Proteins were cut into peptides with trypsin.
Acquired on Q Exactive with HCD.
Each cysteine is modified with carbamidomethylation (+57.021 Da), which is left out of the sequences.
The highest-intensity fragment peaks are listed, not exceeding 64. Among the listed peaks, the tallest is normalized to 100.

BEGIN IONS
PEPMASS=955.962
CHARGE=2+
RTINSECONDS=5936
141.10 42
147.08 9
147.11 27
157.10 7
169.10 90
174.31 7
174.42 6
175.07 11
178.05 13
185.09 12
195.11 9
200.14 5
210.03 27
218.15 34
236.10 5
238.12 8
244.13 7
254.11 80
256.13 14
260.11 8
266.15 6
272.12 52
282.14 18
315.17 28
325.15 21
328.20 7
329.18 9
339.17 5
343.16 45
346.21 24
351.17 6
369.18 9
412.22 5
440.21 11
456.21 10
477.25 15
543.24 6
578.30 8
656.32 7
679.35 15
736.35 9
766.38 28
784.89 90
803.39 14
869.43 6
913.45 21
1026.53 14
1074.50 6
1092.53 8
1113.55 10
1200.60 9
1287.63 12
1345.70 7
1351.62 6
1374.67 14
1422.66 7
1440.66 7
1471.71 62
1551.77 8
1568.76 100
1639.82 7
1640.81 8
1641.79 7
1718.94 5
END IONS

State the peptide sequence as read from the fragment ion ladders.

Precursor record: m/z 955.962 | charge 2+ | neutral mass 1909.909 Da.

y ions: C-terminus first, starting mass water plus a proton (19.018):
y1 147.11: +128.09 = K
y2 218.15: +71.04 = A
y3 346.21: +128.06 = Q
y4 477.25: +131.04 = M
y5 578.30: +101.05 = T
y6 679.35: +101.05 = T
y7 766.38: +87.03 = S
y8 913.45: +147.07 = F
y9 1026.53: +113.08 = L/I
y10 1113.55: +87.02 = S
y11 1200.60: +87.05 = S
y12 1287.63: +87.03 = S
y13 1374.67: +87.04 = S
y14 1471.71: +97.04 = P
y15 1568.76: +97.05 = P
From the final y ion to the full peptide (MH+): 342.16 = a gap (residues unknown)

b ions: N-terminus first, starting mass one proton (1.007):
b2 175.07: +174.06 = a gap consistent with S + S
b3 272.12: +97.05 = P
b4 343.16: +71.04 = A
b5 440.21: +97.05 = P

Together the steps give (174.06 Da)PAPPSSSSLFSTTMQAK, with each open stretch written as its mass. Mass does not tell L from I, so L stands for either.

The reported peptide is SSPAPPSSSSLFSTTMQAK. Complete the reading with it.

174.06 Da is SS, whose residues add up to 174.064.
The whole peptide comes to 1909.909 Da, against 1909.909 measured.

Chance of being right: 99%
Marked peaks: 1568.76 (y15) | 169.10 (int(PA)) | 784.89 (y15 2+) | 254.11 (b3-H2O) | 1471.71 (y14) | 272.12 (b3) | 343.16 (b4) | 141.10 (int(PA-CO)) | 218.15 (y2) | 766.38 (y7) | 315.17 (a4) | 147.11 (y1) | 346.21 (y3) | 913.45 (y8) | 325.15 (b4-H2O) | 282.14 (int(PPS)) | 477.25 (y4) | 679.35 (y6) | 1374.67 (y13) | 1026.53 (y9) | 256.13 (int(SPA)) | 1287.63 (y12) | 185.09 (int(SP)) | 440.21 (b5) | 175.07 (b2) | 456.21 (int(PPSSS)) | 1113.55 (y10) | 147.08 (a2) | 369.18 (int(PPSS)) | 1200.60 (y11) | 329.18 (y3-NH3) | 195.11 (int(PP)) | 736.35 (y14 2+) | 260.11 (int(MQ)) | 238.12 (int(SPA-H2O)) | 578.30 (y5) | 157.10 (int(SP-CO)) | 328.20 (y3-H2O) | 244.13 (a3) | 266.15 (int(PAP)) | 412.22 (a5) | 200.14 (y2-H2O)